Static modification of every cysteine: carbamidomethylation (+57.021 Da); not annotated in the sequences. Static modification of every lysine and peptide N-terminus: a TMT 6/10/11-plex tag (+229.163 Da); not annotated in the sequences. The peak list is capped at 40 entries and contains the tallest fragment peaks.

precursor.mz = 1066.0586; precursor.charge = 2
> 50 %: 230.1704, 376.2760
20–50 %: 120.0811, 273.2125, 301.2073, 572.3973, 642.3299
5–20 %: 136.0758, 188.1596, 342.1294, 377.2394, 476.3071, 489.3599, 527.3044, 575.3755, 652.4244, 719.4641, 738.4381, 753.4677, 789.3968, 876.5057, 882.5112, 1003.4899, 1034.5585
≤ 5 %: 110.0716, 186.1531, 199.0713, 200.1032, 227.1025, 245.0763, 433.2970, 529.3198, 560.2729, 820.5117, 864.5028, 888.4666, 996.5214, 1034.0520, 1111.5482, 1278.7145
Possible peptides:
1. APEDFVDM[Oxidation]VETYLK (prob. 0.99)
Modified residues: oxidation on M8
Molecular formula: C91[13C]8H153N17[15N]2O30S
Precursor error: +3.1 ppm
Cleavages seen: 11 of 13
From protein: GTP-binding protein 8 (Gtpbp8, Q9CY28)
Precursor neutral mass: 2130.103 Da
Fragment annotation:
120.0811  imm. F
136.0758  imm. Y
227.1025  internal-PE
230.1704  whole tag
245.0763  internal-ED
273.2125  a1+
301.2073  b1+
342.1294  internal-PED
376.2760  y1+
489.3599  y2+
527.3044  b3+
642.3299  b4+
652.4244  y3+
753.4677  y4+
789.3968  b5+
864.5028  y5-H2O+
882.5112  y5+
888.4666  b6+
1003.4899  b7+
1034.0520  parent-CH4SO++
1278.7145  y9-CH4SO+

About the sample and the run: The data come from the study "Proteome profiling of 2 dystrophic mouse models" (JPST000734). Material from Mus musculus was analysed. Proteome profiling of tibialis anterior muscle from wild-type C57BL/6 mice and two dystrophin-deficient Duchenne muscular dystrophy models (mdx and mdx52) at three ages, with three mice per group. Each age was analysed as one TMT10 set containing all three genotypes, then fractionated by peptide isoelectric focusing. Sample details: strain: C57BL/6 background; material: tibialis anterior muscle; health: mixed: healthy and Duchenne muscular dystrophy models; multiplexed genotypes: wild type, mdx, mdx52 (3 mice each); fraction: IEF fraction 13. The digest was prepared with trypsin. The instrument in this experiment was Q Exactive; ions were fragmented by HCD.